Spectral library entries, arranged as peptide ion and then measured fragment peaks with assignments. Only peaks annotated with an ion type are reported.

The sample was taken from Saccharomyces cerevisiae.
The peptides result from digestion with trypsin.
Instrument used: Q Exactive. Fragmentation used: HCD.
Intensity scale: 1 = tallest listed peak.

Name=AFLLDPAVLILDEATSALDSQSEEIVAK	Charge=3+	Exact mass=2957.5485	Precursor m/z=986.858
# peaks
(218.149,0.38) "y2"
(219.112,0.85) "b2"
(227.175,0.10) "int(LL)"
(229.118,0.08) "int(LD)"
(245.076,0.10) "int(DE)"
(268.164,0.13) "int(PAV)"
(284.123,0.09) "int(DPA)"
(316.112,0.06) "int(DEA)"
(317.217,0.35) "y3"
(332.195,1.00) "b3"
(342.201,0.30) "int(LLD)"
(358.161,0.08) "int(LDE)"
(381.248,0.22) "int(PAVL)"
(383.190,0.11) "int(DPAV)"
(417.282,0.07) "a4"
(430.301,0.20) "y4"
(445.279,0.17) "b4"
(494.331,0.19) "int(PAVLI)"
(559.344,0.14) "y5"
(560.304,0.39) "b5"
(607.414,0.10) "int(PAVLIL)"
(728.394,0.08) "b7"
(775.418,0.38) "y7"
(827.464,0.50) "b8"
(886.453,0.07) "y8-NH3"
(903.483,0.11) "y8"
(940.547,0.36) "b9"
(990.507,0.49) "y9"
(1053.629,0.25) "b10"
(1087.523,0.07) "y10-H2O"
(1088.513,0.06) "y10-NH3"
(1105.534,0.88) "y10"
(1200.615,0.09) "y11-H2O"
(1218.617,0.68) "y11"
(1289.654,0.36) "y12"
(1376.686,0.32) "y13"
(1477.731,0.25) "y14"
(1548.768,0.11) "y15"
(1792.840,0.09) "y17"
(1905.917,0.09) "y18"
$$$$
P(correct): 99%

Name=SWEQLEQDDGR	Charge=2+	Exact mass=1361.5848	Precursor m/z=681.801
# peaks
(101.071,0.45) "immonium Q"
(102.055,0.06) "immonium E"
(159.093,0.06) "immonium W"
(175.118,0.04) "y1"
(232.140,0.34) "y2"
(240.097,0.19) "int(EQ-H2O)"
(242.149,0.07) "int(QL)"
(246.124,0.95) "a2"
(258.107,0.14) "int(EQ)"
(274.119,1.00) "b2"
(347.168,0.08) "y3"
(403.161,0.16) "b3"
(462.192,0.16) "y4"
(471.717,0.06) "y8-H2O++"
(573.226,0.06) "y5-NH3"
(590.252,0.21) "y5"
(644.298,0.04) "b5"
(701.279,0.10) "y6-H2O"
(719.295,0.56) "y6"
(832.381,0.63) "y7"
(942.420,0.05) "y8-H2O"
(943.409,0.15) "y8-NH3"
(960.440,0.41) "y8"
(1071.463,0.15) "y9-H2O"
(1089.484,0.69) "y9"
$$$$
P(correct): 99%